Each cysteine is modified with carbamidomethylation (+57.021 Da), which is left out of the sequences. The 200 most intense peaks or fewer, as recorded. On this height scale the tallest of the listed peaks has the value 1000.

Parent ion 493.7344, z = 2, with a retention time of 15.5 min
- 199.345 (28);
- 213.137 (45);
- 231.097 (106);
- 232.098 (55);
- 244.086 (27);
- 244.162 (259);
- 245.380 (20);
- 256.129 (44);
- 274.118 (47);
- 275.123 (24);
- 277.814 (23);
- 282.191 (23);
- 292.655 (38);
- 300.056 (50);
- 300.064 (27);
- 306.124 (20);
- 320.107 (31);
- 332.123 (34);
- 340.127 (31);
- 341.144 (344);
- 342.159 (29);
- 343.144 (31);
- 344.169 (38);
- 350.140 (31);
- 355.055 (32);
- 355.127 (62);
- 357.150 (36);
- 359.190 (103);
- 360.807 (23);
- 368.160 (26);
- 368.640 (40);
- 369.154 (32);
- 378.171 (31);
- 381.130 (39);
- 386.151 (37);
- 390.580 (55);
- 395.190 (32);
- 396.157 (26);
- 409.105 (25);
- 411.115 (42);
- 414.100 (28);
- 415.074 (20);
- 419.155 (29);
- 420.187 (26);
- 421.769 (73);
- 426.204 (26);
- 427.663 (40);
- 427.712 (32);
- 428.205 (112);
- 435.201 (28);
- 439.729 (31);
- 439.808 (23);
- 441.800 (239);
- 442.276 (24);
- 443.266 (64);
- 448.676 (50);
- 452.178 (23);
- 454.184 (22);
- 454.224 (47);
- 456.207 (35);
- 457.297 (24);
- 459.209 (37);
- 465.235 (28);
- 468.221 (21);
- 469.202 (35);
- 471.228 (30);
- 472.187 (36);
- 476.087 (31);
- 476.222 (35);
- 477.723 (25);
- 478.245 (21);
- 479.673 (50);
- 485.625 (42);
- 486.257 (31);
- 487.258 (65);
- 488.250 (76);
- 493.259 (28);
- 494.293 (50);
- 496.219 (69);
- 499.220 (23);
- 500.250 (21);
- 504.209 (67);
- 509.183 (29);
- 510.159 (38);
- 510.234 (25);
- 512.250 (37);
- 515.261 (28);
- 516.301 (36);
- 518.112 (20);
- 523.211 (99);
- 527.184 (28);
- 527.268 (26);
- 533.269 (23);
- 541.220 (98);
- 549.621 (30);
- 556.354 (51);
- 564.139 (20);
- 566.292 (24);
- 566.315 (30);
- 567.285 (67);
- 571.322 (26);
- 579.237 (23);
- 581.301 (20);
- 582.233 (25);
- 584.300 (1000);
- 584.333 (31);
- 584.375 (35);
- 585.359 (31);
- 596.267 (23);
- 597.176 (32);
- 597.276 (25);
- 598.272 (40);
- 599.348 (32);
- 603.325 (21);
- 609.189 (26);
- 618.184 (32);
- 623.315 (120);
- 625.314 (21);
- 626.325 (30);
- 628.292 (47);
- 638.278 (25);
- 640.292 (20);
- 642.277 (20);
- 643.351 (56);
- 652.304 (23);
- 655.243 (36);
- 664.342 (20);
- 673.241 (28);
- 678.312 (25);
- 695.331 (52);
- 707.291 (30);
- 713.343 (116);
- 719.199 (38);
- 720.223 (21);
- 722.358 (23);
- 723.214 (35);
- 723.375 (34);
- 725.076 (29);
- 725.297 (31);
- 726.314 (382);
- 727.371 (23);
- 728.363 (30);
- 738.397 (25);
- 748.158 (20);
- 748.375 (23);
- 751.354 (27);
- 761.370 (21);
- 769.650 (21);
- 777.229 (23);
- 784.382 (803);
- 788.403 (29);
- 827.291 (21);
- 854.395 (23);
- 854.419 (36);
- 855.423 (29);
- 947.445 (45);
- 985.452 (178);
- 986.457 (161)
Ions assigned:
| m/z | ion |
|---|---|
| 584.30 | y5 |
| 784.38 | y7 |
| 341.14 | int. PQD |
| 244.16 | y2 |
| 986.46 | precursor |
| 713.34 | y6 |
| 359.19 | y3 |
| 567.29 | y5-17 |
| 487.26 | y4 |
| 695.33 | y6-18 |
| 274.12 | b3 |
| 292.66 | y5^2+ |
| 332.12 | int. MAE |
| 725.30 | b7-18 |
| 342.16 | y3-17 |
| 566.29 | y5-18 |
Peptide: AMAEPQDPK - 0.99
PTMs: none
Calculated monoisotopic mass: 985.4539 Da
Precursor error: +0.4 ppm
Share of listed intensity explained: 36%
Cleavages seen: 6 of 8
Measured neutral mass: 985.454 Da
Order not fixed by the main ion series: A1-M2, P8-K9

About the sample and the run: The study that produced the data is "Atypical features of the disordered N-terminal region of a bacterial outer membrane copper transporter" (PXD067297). The sample derives from Caulobacter vibrioides NA1000. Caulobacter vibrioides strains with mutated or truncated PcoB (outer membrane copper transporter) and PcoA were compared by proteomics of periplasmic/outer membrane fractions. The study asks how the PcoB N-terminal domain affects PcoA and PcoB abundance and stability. Proteins were subjected to digestion with trypsin. Source instrument: timsTOF Pro.